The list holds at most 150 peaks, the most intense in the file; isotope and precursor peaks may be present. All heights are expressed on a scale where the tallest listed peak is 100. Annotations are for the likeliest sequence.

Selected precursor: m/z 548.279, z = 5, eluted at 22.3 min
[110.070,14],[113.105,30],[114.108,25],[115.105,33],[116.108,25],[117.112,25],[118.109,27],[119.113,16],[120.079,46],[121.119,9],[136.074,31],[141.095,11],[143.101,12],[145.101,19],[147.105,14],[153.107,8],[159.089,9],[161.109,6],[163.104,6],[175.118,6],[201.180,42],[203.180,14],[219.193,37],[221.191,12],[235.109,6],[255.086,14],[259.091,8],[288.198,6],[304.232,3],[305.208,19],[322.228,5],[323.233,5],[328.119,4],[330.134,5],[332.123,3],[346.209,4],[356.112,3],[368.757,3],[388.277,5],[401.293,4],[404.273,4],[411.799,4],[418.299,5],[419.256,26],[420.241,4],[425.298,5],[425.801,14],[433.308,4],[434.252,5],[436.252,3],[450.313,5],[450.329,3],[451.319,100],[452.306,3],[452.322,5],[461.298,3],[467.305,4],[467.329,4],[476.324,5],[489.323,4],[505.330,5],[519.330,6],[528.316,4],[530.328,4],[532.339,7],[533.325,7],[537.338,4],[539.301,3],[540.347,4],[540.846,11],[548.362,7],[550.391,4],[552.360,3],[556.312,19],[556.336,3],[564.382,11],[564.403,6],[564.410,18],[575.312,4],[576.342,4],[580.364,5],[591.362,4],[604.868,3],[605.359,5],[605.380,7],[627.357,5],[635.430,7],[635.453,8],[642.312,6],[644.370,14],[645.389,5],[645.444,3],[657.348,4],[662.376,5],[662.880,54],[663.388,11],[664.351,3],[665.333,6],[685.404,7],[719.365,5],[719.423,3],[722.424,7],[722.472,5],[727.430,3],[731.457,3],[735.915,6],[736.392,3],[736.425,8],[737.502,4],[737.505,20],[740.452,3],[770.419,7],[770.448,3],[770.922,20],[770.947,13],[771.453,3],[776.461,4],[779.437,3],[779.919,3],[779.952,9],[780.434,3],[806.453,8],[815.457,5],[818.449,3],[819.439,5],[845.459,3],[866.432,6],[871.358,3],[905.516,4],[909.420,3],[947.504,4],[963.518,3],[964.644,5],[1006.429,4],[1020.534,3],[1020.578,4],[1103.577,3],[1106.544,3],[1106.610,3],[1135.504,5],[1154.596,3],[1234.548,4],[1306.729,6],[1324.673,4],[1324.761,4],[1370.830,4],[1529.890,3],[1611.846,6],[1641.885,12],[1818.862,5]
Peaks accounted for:
* 175.118 = y1 +R
* 288.198 = y2 +I
* 401.293 = y3 +L
* 530.328 = y4 +E
* 644.370 = y5 +N
* 419.256 = b1 +[iTRAQ8plex]-N
* 556.312 = b2 +H
* 719.365 = b3 +Y
* 818.449 = b4 +V
* 947.504 = b5 +E
* 909.420 = b14^2+
* 627.357 = y5-17
* 528.316 = a2
* 110.070 = Imm-H
* 136.074 = Imm-Y
* 113.105 = tag reporter
* 114.108 = tag reporter
* 115.105 = tag reporter
* 116.108 = tag reporter
* 117.112 = tag reporter
* 118.109 = tag reporter
* 119.113 = tag reporter
* 121.119 = tag reporter
Peptide candidates:
* [iTRAQ8plex]-NHYVEGGDAGNRENYINELIR [90%]
Intensity explained: 25%; Bonds covered: 11 of 20; Precursor neutral mass: 2736.359 Da

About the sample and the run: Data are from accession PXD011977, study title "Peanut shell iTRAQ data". The origin of the sample is Arachis hypogaea. Sample conditions: run type: fraction series; material: shell; extract: high-pH reversed-phase peptide fraction; itraq channels: mixed treatment conditions. Proteins were proteolysed with trypsin. The instrument was TripleTOF 5600.